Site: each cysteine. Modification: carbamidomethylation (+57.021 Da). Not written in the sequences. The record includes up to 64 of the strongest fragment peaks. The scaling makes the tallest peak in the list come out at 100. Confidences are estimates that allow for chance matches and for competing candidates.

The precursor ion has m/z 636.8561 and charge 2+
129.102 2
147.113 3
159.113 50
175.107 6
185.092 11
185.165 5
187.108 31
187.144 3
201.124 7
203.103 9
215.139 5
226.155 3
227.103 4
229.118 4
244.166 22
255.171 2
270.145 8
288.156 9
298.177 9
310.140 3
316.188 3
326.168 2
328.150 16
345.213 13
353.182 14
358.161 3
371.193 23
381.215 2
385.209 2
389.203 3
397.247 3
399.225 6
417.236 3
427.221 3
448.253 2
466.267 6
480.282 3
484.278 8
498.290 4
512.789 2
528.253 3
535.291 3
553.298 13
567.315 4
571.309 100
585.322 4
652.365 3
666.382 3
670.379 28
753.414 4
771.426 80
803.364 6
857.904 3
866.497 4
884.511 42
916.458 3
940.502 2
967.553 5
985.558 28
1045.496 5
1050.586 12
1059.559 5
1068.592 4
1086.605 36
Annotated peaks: y1 +K = 147.113 | y2 +P = 244.166 | y3 +T = 345.213 | y5 +PE = 571.309 | y6 +V = 670.379 | y7 +T = 771.426 | y8 +L = 884.511 | y9 +T = 985.558 | y10 +T = 1086.605 | b2 +SV = 187.108 | b3 +T = 288.156 | b4 +T = 389.203 | y1-H2O = 129.102 | y2-H2O = 226.155 | y5-H2O = 553.298 | y6-H2O = 652.365 | y7-H2O = 753.414 | y8-H2O = 866.497 | y9-H2O = 967.553 | y10-H2O = 1068.592 | y10-NH3++ = 535.291 | b3-H2O = 270.145 | b4-H2O = 371.193 | b5-H2O = 484.278 | b6-H2O = 585.322 | a2 = 159.113 | int TT-CO = 175.107 | int TT-H2O = 185.092 | int TL-CO = 187.144 | int VT = 201.124 | int TT = 203.103 | int TL = 215.139 | int PE = 227.103 | int TVP = 298.177 | int PET-H2O = 310.140 | int TTL = 316.188 | int PET = 328.150 | int TTLT = 417.236 | int TVPE = 427.221
Assignment: SVTTLTVPETPK [near certain]
Formula: C56H97N13O20; Calculated monoisotopic mass: 1271.6973 Da; Mass error: +0.3 ppm; Intensity explained: 85%; Bonds covered: 9 of 11; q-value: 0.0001; From protein: Targeting protein for Xklp2-like (LOC113491904, A0A7E5V9E8); Position in protein: 455-466; Taxon: Trichoplusia ni; Order not fixed by the main ion series: S1-V2, P8-E9

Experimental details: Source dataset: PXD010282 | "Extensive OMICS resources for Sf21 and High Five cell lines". The study's record names Spodoptera frugiperda and Trichoplusia ni. Proteins were proteolysed with trypsin. Multiply charged fragments may be listed at their singly charged m/z, since the data were charge-deconvoluted.